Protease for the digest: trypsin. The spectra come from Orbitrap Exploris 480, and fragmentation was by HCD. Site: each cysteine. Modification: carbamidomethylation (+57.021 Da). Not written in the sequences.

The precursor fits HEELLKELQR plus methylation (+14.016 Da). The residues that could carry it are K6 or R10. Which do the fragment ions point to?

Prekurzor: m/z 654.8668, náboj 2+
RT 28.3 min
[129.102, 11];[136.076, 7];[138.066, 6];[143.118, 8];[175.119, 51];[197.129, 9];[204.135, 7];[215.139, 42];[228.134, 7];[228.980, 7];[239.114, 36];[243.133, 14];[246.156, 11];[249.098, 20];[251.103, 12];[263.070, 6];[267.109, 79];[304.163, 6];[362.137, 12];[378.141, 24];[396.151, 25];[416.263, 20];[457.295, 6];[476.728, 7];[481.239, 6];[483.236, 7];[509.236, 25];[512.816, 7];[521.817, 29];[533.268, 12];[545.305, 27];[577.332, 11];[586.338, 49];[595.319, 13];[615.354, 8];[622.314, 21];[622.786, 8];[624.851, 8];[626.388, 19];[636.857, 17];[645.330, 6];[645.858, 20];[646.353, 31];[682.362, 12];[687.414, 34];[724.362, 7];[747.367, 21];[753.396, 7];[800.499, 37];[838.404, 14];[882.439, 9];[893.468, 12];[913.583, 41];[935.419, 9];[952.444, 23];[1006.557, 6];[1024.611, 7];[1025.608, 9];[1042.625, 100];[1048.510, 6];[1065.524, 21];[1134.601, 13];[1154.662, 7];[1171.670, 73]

The assignment to K6 agrees with y1 at 175.119, y3 at 416.263 and y4 at 545.305, while the assignment to R10 does not. The modification is assigned to K6: HEELLK(me)ELQR.

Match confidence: strong
Peak identities:
- 175.119: y1
- 416.263: y3
- 545.305: y4
- 687.414: y5
- 800.499: y6
- 913.583: y7
- 457.295: y7^2+
- 1042.625: y8
- 521.817: y8^2+
- 1171.670: y9
- 586.338: y9^2+
- 267.109: b2
- 396.151: b3
- 509.236: b4
- 622.314: b5
- 893.468: b7
- 1006.557: b8
- 1024.611: y8-H2O
- 1025.608: y8-NH3
- 512.816: y8-H2O^2+
- 577.332: y9-H2O^2+
- 249.098: b2-H2O
- 378.141: b3-H2O
- 239.114: a2
- 481.239: a4
- 645.858: parent-H2O^2+
- 646.353: parent-NH3^2+
- 215.139: internal-EL-CO
- 243.133: internal-EL